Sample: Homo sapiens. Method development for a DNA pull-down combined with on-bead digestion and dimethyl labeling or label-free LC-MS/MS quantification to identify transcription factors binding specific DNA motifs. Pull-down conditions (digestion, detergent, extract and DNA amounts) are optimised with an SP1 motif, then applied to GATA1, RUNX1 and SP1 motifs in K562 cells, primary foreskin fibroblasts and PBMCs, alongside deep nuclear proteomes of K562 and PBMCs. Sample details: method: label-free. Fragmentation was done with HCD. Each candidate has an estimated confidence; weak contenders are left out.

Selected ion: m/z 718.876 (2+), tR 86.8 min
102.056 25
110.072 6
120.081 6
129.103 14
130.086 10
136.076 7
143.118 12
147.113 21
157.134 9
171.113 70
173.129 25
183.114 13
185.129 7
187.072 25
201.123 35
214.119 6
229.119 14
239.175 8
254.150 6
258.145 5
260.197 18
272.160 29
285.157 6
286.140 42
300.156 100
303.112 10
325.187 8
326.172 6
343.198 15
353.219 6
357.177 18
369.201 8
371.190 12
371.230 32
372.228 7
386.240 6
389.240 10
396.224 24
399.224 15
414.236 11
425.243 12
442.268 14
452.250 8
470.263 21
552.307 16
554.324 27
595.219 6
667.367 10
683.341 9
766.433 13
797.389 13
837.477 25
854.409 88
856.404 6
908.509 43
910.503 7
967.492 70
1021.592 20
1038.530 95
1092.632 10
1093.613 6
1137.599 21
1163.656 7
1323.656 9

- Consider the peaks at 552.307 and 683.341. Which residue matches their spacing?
  Between the peaks lies a gap of 131.034, matching methionine (M), for which the residue mass is 131.040.

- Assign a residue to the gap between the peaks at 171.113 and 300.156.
  A residue mass of 129.043, that of glutamate (E), matches the observed gap of 129.043.

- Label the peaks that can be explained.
  147.11: y1 +K | 260.20: y2 +L | 389.24: y3 +E | 552.31: y4 +Y | 683.34: y5 +M | 797.39: y6 +N | 854.41: y7 +G | 967.49: y8 +L | 1038.53: y9 +A | 1137.60: y10 +V | 1323.66: y12 +GE | 171.11: b2 +LG | 300.16: b3 +E | 399.22: b4 +V | 470.26: b5 +A | 129.10: y1-18 | 130.09: y1-17 | 371.23: y3-18 | 452.25: b5-18 | 143.12: a2 | 272.16: a3 | 442.27: a5 | 157.13: internal-AL-28 | 185.13: internal-AL | 187.07: internal-GE | 201.12: internal-EV-28 | 229.12: internal-EV | 285.16: internal-LGN | 286.14: internal-GEV | 303.11: internal-GNM | 357.18: internal-GEVA | 102.06: imm. E | 136.08: imm. Y

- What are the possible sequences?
  LGEVALGNMYELK
Certainty: high

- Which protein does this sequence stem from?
  Poly [ADP-ribose] polymerase 1 (PARP1, P09874), residues 921 to 933.

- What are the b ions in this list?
  b2, b3, b4 and b5.

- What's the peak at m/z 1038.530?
  Assignment for m/z 1038.530: y9, i.e. the last 9 residues (ALGNMYELK), charge 1+.